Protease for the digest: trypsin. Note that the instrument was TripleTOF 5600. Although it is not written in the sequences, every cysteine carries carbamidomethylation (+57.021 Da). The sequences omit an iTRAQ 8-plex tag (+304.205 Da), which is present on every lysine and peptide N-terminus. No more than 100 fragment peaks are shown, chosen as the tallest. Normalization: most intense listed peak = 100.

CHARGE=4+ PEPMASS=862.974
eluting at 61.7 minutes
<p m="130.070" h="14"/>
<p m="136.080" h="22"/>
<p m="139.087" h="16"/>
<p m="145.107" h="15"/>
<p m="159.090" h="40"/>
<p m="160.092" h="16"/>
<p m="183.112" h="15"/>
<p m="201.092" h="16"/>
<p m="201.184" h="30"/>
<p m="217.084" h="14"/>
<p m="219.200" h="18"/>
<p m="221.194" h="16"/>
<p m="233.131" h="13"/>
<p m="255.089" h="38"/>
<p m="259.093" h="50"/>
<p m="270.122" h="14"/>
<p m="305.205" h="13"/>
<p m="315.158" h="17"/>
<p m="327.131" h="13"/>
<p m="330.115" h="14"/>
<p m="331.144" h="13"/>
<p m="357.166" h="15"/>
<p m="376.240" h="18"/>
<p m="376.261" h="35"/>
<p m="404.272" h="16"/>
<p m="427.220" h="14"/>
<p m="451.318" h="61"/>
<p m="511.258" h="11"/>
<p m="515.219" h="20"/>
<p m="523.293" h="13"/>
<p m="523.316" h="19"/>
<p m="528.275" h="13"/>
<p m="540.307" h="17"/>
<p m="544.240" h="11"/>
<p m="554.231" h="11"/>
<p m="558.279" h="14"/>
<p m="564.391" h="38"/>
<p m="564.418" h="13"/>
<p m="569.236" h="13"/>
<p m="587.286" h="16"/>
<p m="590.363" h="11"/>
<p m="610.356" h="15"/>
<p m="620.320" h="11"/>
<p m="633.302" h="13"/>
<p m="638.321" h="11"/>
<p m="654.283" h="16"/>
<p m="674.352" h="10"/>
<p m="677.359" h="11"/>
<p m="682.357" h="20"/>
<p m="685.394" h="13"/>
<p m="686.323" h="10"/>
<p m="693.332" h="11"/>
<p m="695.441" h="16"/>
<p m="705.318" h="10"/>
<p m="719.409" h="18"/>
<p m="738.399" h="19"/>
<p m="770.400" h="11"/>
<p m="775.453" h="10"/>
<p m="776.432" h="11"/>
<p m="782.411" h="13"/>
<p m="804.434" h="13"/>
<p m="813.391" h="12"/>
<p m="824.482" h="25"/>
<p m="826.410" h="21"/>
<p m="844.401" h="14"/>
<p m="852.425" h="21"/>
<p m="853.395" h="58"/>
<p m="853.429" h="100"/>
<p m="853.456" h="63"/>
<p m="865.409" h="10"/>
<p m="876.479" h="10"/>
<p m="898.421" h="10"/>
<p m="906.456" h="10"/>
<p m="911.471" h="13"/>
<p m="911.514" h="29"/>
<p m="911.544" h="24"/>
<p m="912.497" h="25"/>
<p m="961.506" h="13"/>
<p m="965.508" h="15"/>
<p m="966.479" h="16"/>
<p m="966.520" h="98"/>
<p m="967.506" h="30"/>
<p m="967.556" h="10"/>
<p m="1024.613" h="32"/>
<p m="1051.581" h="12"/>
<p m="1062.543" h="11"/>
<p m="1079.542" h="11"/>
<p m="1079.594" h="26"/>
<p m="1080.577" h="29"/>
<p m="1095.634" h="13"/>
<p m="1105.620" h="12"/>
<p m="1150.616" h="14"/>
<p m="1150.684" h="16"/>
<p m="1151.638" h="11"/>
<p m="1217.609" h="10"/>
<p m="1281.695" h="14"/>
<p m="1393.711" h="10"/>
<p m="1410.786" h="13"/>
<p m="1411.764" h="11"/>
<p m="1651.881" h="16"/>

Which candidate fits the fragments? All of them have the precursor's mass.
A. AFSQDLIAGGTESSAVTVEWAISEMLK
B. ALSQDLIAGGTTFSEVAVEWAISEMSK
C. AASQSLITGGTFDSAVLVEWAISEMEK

Selected: A, AFSQDLIAGGTESSAVTVEWAISEMLK. Matched b and y ions by option: 15 for A, 1 for B and 2 for C.

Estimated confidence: secure, 99%
Assigned peaks: 853.429 (b5); 966.520 (b6); 451.318 (y1); 159.090 (Imm-W); 564.391 (y2); 1024.613 (y6); 911.514 (y5); 1079.594 (b7); 824.482 (y4); 738.399 (b4); 523.316 (b2); 695.441 (y3); 610.356 (b3); 1281.695 (y8); 1410.786 (y9); 1095.634 (y7); 1393.711 (y9-NH3)